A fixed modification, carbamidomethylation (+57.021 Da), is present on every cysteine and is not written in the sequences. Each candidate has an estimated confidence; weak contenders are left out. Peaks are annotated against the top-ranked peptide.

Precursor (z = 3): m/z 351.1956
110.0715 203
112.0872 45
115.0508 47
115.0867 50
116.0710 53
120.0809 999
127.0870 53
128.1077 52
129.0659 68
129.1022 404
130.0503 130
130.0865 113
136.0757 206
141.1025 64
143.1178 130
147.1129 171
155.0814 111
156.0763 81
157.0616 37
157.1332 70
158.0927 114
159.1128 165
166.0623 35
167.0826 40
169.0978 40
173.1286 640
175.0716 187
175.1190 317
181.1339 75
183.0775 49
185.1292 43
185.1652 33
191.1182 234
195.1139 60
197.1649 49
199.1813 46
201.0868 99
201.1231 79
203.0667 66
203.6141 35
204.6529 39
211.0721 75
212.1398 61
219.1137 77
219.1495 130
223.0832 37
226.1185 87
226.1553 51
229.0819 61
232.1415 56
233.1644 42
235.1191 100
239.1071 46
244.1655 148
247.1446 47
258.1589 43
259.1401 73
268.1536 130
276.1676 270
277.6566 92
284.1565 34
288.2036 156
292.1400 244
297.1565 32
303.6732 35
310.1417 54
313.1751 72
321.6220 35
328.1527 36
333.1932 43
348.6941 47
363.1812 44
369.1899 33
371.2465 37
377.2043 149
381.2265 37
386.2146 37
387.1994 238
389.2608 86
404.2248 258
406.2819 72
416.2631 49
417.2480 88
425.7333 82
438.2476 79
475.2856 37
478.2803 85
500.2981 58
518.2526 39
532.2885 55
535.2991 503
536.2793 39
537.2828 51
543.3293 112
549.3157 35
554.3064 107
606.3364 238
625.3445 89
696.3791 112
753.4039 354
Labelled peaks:
* 175.1190 = y1 +R
* 288.2036 = y2 +L
* 417.2480 = y3 +E
* 554.3064 = y4 +H
* 277.6566 = y4++
* 625.3445 = y5 +A
* 313.1751 = y5++
* 696.3791 = y6 +A
* 348.6941 = y6++
* 753.4039 = y7 +G
* 377.2043 = y7++
* 425.7333 = y8++ +P
* 284.1565 = y8+++
* 201.1231 = b2 +SL
* 158.0927 = y1-NH3
* 537.2828 = y4-NH3
* 173.1286 = a2
* 226.1185 = int PGA
* 297.1565 = int PGAA
* 110.0715 = imm H
* 112.0872 = imm R-NH3
Leading candidate: SLPGAAHELR via the M+1 peak (0.90) or KFIQMQTR (0.05)
More than one sequence is compatible with the scan.
Modifications: none
Formula: C45H75N15O14
Calculated monoisotopic mass: 1049.5618 Da
Backbone bonds with an ion: 8 of 9
Precursor neutral mass: 1050.565 Da (M+1 peak)
Order not shown by the fragments: S1-L2

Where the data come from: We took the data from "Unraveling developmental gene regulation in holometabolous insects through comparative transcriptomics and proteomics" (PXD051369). Species: Bombyx mori. Conditions of this sample: material: whole animal; time: egg, freshly laid (white); stage: egg. Proteins were subjected to digestion with trypsin. For these measurements the instrument was Orbitrap Exploris 480 and fragmentation was done by HCD.